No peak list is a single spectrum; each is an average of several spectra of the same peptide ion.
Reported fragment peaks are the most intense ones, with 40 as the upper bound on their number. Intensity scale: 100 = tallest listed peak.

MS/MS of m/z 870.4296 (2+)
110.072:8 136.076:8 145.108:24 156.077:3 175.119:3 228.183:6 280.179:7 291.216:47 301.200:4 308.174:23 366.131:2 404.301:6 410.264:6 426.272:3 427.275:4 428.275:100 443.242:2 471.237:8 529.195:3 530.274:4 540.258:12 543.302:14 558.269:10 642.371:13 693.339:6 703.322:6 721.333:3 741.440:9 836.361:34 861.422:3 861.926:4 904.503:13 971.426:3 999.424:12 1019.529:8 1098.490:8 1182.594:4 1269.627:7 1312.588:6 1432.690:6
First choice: (+144.10)-YYSYDYVVDHK(+144.10) (almost certain, 99%)
PTMs: an iTRAQ 4-plex tag on the N-terminus and an iTRAQ 4-plex tag on K11; Formula: C77[13C]6H114N16[15N]2O23; Matched intensity: 94%; Cleavages seen: 10 of 10; Order not fixed by the main ion series: none
Interpreted peaks:
428.275	y2
291.216	y1
836.361	b5
145.108	intact tag
308.174	b1
543.302	y3
904.503	y6
642.371	y4
999.424	b6
540.258	b3-H2O
558.269	b3
741.440	y5
136.076	imm Y
1019.529	y7
1098.490	b7
110.072	imm H
471.237	b2
1269.627	y9
280.179	a1
703.322	b4-H2O
410.264	y2-H2O
693.339	a4
1312.588	b9
1432.690	y10
1182.594	y8
861.926	p-NH3^2+
530.274	a3
971.426	a6
861.422	p-H2O^2+
721.333	b4
529.195	YSYD internal
443.242	a2
366.131	SYD internal

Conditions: Sample: Plasmodium falciparum. Fragmentation method: HCD.